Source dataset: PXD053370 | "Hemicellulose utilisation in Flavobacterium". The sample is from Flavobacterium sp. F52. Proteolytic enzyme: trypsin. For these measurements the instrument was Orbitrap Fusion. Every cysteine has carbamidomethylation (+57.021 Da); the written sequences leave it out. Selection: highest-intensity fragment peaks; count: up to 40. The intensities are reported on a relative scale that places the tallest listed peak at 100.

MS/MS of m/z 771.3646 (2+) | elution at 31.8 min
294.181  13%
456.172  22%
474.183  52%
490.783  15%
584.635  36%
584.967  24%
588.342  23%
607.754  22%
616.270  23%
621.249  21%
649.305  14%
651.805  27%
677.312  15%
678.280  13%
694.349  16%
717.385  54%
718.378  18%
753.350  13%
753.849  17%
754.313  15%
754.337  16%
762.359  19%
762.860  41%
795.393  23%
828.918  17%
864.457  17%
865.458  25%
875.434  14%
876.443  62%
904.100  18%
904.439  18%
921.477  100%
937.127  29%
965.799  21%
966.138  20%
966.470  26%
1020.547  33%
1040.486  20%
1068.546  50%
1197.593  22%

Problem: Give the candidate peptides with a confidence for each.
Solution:
  NTEEFGFETQAIR, almost certain, 99%

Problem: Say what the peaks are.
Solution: y5 = 588.34, y6 = 717.39, y7 = 864.46, y8 = 921.48, y9 = 1068.55, y10 = 1197.59, b4 = 474.18, b5 = 621.25, b6 = 678.28, y8-NH3 = 904.44, b4-H2O = 456.17, precursor-H2O++ = 762.36, precursor-NH3++ = 762.86